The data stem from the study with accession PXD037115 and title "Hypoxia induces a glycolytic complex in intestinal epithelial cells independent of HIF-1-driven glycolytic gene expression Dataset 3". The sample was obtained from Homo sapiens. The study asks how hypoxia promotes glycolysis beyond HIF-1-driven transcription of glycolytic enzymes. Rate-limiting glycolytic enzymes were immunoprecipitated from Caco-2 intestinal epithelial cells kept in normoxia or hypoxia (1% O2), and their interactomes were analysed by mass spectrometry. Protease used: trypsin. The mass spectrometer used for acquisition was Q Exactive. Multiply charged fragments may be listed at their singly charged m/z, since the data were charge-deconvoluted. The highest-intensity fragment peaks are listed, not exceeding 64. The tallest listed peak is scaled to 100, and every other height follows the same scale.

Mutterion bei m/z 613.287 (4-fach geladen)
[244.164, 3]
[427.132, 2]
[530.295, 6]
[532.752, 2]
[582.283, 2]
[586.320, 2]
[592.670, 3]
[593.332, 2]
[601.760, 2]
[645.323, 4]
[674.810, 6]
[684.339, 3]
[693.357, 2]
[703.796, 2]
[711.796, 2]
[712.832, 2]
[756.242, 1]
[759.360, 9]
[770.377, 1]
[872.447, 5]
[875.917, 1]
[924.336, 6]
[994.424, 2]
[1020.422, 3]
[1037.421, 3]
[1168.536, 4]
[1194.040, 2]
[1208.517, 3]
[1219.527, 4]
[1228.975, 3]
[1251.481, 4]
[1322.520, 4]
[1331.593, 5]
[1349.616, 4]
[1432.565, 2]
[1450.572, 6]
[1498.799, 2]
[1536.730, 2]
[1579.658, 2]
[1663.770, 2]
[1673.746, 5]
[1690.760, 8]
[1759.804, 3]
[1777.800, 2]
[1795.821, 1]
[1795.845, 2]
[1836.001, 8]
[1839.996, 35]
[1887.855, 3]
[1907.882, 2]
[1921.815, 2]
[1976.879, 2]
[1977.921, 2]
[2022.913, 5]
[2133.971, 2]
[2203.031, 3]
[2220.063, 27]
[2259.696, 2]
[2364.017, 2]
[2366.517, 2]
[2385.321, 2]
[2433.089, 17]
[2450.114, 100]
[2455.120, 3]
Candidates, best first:
- DDPSQSANVLGEAQKLNDSQAPK + a calcium ion in place of two protons (+37.947 Da) (site open), 90%
From protein: Immunoglobulin G-binding protein A (spa, P38507)
Position in protein: 70-92
Ions assigned:
244.164: y2
530.295: y5
645.323: y6
759.360: y7
872.447: y8
1536.730: y14
1907.882: y18
2220.063: y21
1251.481: b12
1322.520: b13
1450.572: b14
1349.616: y12-NH3
674.810: y12-H2O++
2203.031: y21-NH3
1432.565: b14-H2O
1673.746: b16-H2O
2450.114: prec